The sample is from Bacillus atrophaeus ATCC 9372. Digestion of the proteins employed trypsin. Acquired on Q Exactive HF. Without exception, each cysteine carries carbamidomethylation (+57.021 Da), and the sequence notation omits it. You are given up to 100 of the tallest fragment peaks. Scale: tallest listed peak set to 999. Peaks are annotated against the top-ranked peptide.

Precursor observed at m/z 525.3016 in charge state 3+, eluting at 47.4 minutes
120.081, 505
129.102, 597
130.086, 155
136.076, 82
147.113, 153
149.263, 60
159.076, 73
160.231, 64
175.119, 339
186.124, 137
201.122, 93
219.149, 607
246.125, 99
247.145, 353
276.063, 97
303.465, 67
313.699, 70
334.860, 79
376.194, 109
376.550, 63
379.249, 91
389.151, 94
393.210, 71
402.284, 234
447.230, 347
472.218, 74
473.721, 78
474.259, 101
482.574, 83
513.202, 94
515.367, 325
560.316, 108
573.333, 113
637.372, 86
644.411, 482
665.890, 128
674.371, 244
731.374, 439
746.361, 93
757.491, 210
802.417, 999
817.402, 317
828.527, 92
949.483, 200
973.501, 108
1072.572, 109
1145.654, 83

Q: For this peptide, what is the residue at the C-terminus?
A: Arginine, written R.

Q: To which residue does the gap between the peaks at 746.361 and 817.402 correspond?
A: That is a gap of 71.041, so it matches alanine (A) (residue mass 71.037).

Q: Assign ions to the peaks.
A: 175.119 y1 | 313.699 y5-H2O^2 | 379.249 y6^2 | 402.284 y3 | 515.367 y4 | 573.333 y10^2 | 637.372 y11^2 | 644.411 y5 | 665.890 y12^2 | 746.361 b8 | 757.491 y6 | 817.402 b9 | 828.527 y7 | 1145.654 y10

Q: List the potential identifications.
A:
  SGVGKSETALELVKR, probability 0.99
Apparently also in the isolation window: VFAGNLASNR (2+, m/z 524.78): 247.145 b2 | 376.194 y3 | 447.230 y4 | 560.316 y5 | 802.417 y8 | 949.483 y9